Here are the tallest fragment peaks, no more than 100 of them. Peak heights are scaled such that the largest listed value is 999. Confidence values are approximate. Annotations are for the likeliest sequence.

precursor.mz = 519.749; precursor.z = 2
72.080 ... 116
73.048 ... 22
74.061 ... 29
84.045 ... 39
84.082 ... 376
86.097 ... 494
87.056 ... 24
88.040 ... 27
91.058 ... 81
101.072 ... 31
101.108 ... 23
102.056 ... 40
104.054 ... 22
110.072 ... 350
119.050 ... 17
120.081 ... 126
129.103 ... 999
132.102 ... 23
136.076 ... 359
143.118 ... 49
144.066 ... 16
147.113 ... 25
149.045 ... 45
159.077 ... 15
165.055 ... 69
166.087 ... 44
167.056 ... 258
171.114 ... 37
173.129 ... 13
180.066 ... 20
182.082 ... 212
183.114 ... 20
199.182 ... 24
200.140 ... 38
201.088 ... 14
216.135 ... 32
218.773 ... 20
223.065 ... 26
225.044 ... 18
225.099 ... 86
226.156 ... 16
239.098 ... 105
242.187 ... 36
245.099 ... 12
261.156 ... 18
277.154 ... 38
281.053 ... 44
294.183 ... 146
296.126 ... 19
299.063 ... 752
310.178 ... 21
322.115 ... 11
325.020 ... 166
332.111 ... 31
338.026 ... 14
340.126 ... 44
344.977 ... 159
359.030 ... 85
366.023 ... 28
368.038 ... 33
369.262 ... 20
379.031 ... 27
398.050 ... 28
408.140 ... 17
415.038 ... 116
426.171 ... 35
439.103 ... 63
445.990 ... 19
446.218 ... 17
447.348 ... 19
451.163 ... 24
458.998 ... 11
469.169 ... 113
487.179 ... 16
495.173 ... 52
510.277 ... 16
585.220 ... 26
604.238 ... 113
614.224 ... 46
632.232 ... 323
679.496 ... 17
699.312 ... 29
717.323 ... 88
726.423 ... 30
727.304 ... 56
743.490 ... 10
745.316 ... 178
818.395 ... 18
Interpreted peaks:
mz,ion
84.045,Imm-E-H2O
84.082,Imm-K-NH3
86.097,Imm-L/I
88.040,Imm-D
101.108,Imm-K
102.056,Imm-E
110.072,Imm-H
120.081,Imm-F
136.076,Imm-Y
166.087,y_1+
225.099,b_2+
277.154,y_2-NH3+
294.183,y_2+
322.115,b_3-H2O+
332.111,SDE internal
340.126,b_3+
408.140,DEY internal
451.163,b_4-H2O+
469.169,b_4+
495.173,SDEY internal
604.238,a_5+
614.224,b_5-H2O+
632.232,b_5+
717.323,a_6+
727.304,b_6-H2O+
745.316,b_6+
Match: HSDEYIKF
Estimated probability: 99%
Lower-ranked matches: none in contention
PTMs: none
Explained intensity: 43%
Backbone bonds with an ion: 6 of 7
From protein: Histone deacetylase 2 (HDAC2, Q92769)
Protein positions: 69-76
Species: Homo sapiens
Precursor neutral mass: 1037.483 Da
Order taken from the database: H1-S2

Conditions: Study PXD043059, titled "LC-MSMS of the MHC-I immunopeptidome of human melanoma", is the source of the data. Derived from Homo sapiens. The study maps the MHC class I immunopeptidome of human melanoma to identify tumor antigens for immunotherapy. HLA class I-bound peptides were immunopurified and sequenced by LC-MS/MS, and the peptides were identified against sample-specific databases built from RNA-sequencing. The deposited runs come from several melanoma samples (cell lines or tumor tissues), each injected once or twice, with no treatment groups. The sample: extract: MHC class I immunoprecipitated peptides. Data were acquired on peptides that had not been treated with a protease. Data acquired on orbitrap.